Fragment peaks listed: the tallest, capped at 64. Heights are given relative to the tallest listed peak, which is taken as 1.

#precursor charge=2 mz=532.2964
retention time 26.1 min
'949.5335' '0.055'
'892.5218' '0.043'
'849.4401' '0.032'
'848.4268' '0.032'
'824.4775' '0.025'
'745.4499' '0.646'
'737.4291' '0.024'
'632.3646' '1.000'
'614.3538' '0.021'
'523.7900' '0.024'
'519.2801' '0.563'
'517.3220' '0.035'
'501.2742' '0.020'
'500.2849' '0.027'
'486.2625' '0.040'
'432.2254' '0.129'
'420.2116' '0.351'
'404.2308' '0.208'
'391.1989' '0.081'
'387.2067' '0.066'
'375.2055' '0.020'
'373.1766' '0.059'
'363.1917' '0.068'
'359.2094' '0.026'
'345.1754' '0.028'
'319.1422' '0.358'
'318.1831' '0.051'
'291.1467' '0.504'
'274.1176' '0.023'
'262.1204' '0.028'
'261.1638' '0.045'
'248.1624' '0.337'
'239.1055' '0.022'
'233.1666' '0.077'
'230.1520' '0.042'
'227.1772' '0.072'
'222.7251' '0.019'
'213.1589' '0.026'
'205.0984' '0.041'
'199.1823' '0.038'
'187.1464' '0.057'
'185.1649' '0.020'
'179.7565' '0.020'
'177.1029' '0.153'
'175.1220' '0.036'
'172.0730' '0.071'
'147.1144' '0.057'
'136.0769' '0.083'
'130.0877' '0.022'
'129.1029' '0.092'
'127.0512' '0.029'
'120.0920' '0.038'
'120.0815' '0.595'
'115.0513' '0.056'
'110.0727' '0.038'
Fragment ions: 147.1144 is y1 +K, 248.1624 is y2 +T, 363.1917 is y3 +D, 420.2116 is y4 +G, 519.2801 is y5 +V, 632.3646 is y6 +I, 745.4499 is y7 +I, 892.5218 is y8 +F, 949.5335 is y9 +G, 115.0513 is b2 +GG, 172.0730 is b3 +G, 319.1422 is b4 +F, 432.2254 is b5 +I, 129.1029 is y1-H2O, 130.0877 is y1-NH3, 230.1520 is y2-H2O, 345.1754 is y3-H2O, 501.2742 is y5-H2O, 614.3538 is y6-H2O, 291.1467 is a4, 404.2308 is a5, 177.1029 is int. GF-CO, 185.1649 is int. IV-CO, 199.1823 is int. II-CO, 205.0984 is int. GF, 213.1589 is int. IV, 227.1772 is int. II, 233.1666 is int. FI-CO, 261.1638 is int. FI, 262.1204 is int. GGF, 318.1831 is int. GFI, 373.1766 is int. VGDT, 375.2055 is int. GGFI, 120.0815 is imm. F
Likeliest peptide: GGGFIIVGDTK
How sure: 0.99
Next best: none close
Modifications: none; Formula: C48H78N12O15; Precursor error: +6.8 ppm; Explained intensity: 88%; Measured neutral mass: 1062.578 Da; Residues whose order the peaks leave open: none

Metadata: The biological source of the sample is Desulfofundulus sp. TPOSR. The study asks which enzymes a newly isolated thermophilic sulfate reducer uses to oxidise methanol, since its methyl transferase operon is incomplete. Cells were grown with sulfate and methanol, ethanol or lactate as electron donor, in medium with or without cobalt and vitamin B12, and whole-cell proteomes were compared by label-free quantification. Experimental condition: strain: TPOSR (DSM 110707); genome: GCF_011393055.1; material: cells; treatment: methanol (20 mM) as electron donor; time: mid-exponential phase. Digestion protease: trypsin. These are HCD spectra acquired on Orbitrap Exploris 480.